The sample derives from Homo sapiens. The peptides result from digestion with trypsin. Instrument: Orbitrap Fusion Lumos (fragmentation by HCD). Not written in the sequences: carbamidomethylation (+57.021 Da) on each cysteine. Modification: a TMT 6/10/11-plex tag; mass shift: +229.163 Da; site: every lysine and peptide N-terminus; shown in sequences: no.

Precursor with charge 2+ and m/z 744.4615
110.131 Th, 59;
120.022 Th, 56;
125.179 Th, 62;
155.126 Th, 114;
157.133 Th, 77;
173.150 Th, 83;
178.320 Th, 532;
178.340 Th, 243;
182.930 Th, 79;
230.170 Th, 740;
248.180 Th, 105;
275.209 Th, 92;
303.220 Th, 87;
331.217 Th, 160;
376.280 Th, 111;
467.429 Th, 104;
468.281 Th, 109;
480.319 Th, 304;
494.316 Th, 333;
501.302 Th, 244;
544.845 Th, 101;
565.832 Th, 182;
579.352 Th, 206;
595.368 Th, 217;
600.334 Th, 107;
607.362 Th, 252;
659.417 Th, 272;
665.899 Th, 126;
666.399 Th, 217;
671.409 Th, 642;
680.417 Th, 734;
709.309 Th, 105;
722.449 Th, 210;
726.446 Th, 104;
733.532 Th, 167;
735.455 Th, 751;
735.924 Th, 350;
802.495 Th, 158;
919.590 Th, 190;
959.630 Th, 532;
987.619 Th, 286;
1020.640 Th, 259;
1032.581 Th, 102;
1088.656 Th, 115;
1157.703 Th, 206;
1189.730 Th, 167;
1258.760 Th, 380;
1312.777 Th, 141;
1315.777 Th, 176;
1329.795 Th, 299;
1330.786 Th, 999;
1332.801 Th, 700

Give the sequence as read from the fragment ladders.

The precursor ion (m/z 744.4615, charge 2+) has a neutral mass of 1486.908 Da.

From the C-terminus, the y series, with water plus one proton (19.018) as its origin:
y1 376.280: +357.262 = K(+229.16)
y2 733.532: +357.252 = K(+229.16)
y4 919.590: +186.058 = a mass that would fit A + D, or E + G
y5 1020.640: +101.050 = T
y6 1157.703: +137.063 = H
Subtract the last y ion from the whole peptide (MH+): 330.21 = T with the terminal +229.16

Take a proton (1.007) as the start and read the b series from the N-terminus:
b1 331.217: +330.210 = T with the terminal +229.16
b2 468.281: +137.064 = H

Putting the steps together: THT[186.058]KK. This is not a full sequence.

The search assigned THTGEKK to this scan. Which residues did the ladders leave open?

- GE: calculated 186.064, observed 186.058
Its calculated mass is 1486.908 Da, and the precursor gives 1486.908.

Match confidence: 0.98
Fragment ions:
735.455,p-H2O++
230.170,cleaved tag
1020.640,y5
1157.703,y6
579.352,y6++
919.590,y4
733.532,y2
331.217,b1
376.280,y1
468.281,b2
303.220,a1